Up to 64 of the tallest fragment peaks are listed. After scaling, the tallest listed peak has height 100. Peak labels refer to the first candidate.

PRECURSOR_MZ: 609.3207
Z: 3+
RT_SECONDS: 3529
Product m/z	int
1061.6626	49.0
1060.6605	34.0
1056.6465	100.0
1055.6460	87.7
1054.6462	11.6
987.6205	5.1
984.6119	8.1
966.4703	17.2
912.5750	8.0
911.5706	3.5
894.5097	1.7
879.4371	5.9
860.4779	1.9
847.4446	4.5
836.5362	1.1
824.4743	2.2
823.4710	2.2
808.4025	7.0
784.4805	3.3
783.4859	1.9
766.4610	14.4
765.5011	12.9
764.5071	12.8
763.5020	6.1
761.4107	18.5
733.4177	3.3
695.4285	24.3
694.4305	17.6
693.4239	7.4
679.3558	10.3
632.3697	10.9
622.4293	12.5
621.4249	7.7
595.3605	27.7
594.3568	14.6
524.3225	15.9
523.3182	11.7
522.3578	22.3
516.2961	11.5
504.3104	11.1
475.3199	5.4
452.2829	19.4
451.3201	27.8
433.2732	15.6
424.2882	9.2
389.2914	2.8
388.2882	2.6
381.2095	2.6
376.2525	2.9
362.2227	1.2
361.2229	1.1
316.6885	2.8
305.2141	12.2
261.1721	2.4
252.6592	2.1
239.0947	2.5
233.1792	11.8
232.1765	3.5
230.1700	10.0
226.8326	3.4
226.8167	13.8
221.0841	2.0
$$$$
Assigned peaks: cleaved tag 305.2141 | b1 433.2732 | b2 504.3104 | y4 516.2961 | b3 632.3697 | y5 679.3558 | a4 733.4177 | b4 761.4107 | y6 808.4025 | b5 860.4779 | y7 879.4371 | y8 966.4703
Top candidate: (tmtpro)-QAQEVSAEYPMIR (fairly confident, 90%)
Modified residues: a TMTpro tag on the N-terminus; Formula: C73[13C]7H129N19[15N]2O25S; Theoretical neutral mass: 1824.9365 Da; Protein match: MutS-like mismatch repair protein, ATPases (mutS, Q6MJ71); Position in protein: 122-134; Protein's organism: Bdellovibrio bacteriovorus; Measured neutral mass: 1824.940 Da; Order not shown by the fragments: P10-R13

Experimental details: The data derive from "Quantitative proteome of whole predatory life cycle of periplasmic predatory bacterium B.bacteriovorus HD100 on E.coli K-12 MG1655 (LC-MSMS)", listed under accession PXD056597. Origin (species): Bdellovibrio bacteriovorus HD100. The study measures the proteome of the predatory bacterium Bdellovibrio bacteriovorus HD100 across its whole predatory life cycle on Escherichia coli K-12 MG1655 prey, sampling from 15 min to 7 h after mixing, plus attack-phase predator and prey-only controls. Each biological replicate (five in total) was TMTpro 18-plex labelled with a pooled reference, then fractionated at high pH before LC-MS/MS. The sample was digested using trypsin. Data acquired on Orbitrap Fusion Lumos.